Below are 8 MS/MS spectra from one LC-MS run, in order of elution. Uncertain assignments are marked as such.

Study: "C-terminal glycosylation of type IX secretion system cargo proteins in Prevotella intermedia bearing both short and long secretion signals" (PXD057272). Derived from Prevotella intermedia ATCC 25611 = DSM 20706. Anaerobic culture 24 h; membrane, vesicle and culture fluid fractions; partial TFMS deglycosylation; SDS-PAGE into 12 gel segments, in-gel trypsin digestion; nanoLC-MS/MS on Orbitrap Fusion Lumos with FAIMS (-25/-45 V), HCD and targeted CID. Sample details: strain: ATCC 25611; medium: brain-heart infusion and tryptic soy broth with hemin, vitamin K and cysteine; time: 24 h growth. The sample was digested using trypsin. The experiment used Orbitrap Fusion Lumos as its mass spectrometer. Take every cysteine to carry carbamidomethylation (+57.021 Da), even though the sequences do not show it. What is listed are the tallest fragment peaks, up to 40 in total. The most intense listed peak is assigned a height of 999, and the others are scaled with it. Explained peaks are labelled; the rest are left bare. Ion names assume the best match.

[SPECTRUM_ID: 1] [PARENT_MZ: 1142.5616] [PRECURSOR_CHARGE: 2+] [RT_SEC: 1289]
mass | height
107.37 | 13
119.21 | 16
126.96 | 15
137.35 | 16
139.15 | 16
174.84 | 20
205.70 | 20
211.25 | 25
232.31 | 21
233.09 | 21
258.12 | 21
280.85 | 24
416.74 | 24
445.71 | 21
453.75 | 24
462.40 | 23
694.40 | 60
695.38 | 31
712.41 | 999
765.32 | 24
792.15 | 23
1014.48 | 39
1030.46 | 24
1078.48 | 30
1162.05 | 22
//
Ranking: no peptide assigned

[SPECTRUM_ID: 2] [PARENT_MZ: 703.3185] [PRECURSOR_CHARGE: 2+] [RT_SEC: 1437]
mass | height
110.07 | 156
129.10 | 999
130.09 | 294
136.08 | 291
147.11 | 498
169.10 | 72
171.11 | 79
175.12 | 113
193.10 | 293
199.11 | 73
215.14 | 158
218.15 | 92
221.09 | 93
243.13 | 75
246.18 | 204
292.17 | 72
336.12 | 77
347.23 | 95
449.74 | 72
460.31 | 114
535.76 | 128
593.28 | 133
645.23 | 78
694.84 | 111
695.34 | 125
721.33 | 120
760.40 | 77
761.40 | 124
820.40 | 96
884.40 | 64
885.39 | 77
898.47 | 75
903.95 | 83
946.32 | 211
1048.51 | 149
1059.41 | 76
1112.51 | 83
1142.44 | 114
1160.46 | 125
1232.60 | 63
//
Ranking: no peptide assigned
Several fragments fit a peptide of similar m/z: GYDGNHGEDITVK (2+), giving y1 (147.11), b2 (221.09), y2 (246.18), b3 (336.12), y3 (347.23), y4 (460.31), y7 (761.40), y8 (898.47)

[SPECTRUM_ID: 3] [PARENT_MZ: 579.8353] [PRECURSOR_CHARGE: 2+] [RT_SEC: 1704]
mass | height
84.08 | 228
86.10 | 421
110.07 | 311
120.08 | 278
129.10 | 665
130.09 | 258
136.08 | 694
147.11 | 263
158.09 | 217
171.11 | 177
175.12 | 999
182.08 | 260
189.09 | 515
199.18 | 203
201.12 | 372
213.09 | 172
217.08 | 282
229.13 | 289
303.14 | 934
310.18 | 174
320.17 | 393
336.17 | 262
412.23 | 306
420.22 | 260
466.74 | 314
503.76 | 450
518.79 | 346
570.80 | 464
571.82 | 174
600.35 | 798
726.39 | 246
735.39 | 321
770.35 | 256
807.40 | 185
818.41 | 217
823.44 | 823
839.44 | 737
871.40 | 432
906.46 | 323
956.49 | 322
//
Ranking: unidentified

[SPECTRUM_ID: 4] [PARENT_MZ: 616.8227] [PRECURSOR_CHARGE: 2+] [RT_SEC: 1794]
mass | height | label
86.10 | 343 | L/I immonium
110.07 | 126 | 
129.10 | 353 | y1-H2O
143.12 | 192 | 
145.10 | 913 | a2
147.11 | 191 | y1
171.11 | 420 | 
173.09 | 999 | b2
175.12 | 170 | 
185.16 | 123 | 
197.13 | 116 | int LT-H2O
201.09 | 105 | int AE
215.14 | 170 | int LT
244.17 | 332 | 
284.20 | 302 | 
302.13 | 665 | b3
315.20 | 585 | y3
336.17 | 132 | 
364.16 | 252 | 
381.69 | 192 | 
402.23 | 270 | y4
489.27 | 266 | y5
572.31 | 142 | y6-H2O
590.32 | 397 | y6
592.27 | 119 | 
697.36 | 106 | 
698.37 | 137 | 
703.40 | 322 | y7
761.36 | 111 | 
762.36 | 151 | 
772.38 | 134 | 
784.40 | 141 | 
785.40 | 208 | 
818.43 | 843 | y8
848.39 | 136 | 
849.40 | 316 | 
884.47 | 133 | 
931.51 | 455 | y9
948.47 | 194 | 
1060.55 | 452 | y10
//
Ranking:
- TAEIDLTSSPAK (prob. 99%)
Theoretical neutral mass: 1231.6296 Da

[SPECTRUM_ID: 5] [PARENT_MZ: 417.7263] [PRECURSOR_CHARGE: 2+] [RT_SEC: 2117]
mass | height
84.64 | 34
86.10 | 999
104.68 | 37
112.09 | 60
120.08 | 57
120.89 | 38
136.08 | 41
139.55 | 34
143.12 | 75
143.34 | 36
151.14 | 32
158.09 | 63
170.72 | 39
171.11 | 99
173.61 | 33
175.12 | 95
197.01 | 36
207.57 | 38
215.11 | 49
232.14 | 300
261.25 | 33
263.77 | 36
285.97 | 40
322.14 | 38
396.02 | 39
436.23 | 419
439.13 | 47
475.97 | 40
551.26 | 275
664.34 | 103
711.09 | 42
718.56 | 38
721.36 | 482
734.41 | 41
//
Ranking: not identified

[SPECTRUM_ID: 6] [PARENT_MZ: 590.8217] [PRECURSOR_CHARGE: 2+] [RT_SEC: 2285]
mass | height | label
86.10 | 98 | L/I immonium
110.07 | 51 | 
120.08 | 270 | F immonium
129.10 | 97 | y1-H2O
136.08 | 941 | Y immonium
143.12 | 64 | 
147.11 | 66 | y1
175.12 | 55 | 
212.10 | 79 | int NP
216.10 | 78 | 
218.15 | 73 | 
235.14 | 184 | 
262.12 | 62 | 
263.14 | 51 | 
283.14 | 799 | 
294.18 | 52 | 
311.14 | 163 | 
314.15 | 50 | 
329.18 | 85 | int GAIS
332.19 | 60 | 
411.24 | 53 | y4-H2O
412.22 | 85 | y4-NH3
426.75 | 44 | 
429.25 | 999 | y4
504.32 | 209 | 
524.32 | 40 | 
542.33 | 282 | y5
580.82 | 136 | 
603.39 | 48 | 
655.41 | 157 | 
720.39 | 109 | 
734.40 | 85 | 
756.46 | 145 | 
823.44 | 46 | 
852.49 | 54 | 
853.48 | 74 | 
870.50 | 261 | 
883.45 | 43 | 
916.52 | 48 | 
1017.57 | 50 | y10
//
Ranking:
- YGAISFLANPK (prob. 80%)
- anything else (prob. 20%)

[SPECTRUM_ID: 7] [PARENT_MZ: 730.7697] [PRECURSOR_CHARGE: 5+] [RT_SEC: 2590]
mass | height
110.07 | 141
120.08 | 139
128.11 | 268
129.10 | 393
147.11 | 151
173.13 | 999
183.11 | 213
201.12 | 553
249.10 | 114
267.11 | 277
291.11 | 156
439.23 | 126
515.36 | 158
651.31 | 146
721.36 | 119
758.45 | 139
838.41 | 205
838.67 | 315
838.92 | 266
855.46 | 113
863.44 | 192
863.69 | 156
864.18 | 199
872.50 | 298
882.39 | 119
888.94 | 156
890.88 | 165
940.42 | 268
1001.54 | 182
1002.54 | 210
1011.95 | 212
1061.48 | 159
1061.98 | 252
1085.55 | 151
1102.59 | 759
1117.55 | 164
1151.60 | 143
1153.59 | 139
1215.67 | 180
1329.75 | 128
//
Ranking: no peptide assigned

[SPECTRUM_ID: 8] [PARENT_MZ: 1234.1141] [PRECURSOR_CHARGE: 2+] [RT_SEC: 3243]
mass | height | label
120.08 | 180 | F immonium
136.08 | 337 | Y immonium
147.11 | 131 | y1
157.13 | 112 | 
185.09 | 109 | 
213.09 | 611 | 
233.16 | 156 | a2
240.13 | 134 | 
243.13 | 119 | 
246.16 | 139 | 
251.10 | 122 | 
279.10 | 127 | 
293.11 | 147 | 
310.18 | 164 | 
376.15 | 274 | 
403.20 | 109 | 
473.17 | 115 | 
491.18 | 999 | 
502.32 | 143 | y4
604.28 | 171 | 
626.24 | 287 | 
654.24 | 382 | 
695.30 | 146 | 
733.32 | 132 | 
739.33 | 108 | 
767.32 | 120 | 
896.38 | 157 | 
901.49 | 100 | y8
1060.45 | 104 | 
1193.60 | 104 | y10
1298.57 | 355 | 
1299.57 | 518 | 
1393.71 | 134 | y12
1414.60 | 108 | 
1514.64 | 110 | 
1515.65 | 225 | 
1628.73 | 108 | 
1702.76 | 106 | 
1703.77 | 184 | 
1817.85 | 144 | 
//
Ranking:
- FISASYELYSIEYGNEVLIEK (prob. 90%)
Theoretical neutral mass: 2466.2206 Da
Likely co-fragmented peptide: AIPDYDYITDPAAYYEMYYK (2+), giving y2 (310.18), y4 (604.28), y5 (733.32), y6 (896.38), y10 (1298.57), y12 (1514.64)